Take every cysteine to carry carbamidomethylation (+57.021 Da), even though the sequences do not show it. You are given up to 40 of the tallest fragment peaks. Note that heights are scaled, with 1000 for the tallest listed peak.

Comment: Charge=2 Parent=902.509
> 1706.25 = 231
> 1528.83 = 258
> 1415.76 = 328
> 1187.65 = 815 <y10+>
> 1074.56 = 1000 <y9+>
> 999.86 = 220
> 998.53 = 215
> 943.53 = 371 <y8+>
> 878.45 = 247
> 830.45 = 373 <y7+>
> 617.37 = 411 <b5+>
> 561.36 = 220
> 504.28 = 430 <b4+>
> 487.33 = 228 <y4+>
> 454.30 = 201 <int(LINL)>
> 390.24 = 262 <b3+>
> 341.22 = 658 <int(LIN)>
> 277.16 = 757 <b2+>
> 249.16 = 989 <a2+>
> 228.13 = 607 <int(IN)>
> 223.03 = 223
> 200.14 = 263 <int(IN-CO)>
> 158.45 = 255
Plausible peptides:
1. YLINLIMLNNDINIK, probability 0.99
Matched intensity: 77%
Bond coverage: 8 of 14
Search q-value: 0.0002

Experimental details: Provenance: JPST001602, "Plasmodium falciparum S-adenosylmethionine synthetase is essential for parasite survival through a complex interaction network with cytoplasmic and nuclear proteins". The sample: organism: Plasmodium falciparum; strain: NF54; extract: streptavidin pull-down of biotinylated proteins; method: nanoLC-MS/MS Orbitrap Exploris 480 DDA positive mode. Proteins were cut into peptides with trypsin. MS2 fragmentation method: HCD.